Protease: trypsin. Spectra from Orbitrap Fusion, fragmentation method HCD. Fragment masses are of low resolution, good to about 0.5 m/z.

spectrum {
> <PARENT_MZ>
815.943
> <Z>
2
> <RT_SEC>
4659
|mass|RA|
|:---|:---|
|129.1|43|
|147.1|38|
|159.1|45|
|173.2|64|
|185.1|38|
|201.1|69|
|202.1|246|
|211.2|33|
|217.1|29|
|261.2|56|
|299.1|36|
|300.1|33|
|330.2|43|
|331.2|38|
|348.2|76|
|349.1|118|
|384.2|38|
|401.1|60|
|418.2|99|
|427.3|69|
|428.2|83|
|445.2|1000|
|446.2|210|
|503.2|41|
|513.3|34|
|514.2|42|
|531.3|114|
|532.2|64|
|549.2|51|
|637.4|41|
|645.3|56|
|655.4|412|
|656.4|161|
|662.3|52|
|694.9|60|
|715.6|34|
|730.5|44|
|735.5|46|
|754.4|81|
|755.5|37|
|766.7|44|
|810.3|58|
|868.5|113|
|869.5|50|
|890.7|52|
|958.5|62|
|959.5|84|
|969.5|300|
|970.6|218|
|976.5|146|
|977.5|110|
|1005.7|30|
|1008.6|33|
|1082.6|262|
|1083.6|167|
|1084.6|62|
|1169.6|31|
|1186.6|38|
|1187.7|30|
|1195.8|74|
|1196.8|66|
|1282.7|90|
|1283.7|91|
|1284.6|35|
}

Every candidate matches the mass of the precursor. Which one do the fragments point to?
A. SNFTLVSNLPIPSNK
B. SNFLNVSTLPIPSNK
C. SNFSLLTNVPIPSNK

C, SNFSLLTNVPIPSNK. Matched b and y ions by option: 14 for A, 14 for B and 19 for C.

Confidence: 99%
Peak annotations:
- 129.1: y1-H2O
- 147.1: y1
- 185.1: b2-NH3
- 202.1: b2
- 261.2: y2
- 330.2: y3-H2O
- 348.2: y3
- 349.1: b3
- 418.2: b4-H2O
- 427.3: y4-H2O
- 428.2: y4-NH3
- 445.2: y4
- 446.2: y4 isotope
- 531.3: b5-H2O
- 549.2: b5
- 637.4: y6-H2O
- 645.3: b6-NH3
- 655.4: y6
- 656.4: y6 isotope
- 662.3: b6
- 715.6: y13++
- 754.4: y7
- 755.5: y7 isotope
- 868.5: y8
- 869.5: y8 isotope
- 958.5: b9-H2O
- 959.5: b9-NH3
- 969.5: y9
- 970.6: y9 isotope
- 976.5: b9
- 977.5: b9 isotope
- 1082.6: y10
- 1083.6: y10 isotope
- 1169.6: b11-NH3
- 1186.6: b11
- 1187.7: b11 isotope
- 1195.8: y11
- 1196.8: y11 isotope
- 1282.7: y12
- 1283.7: b12
- 1284.6: b12 isotope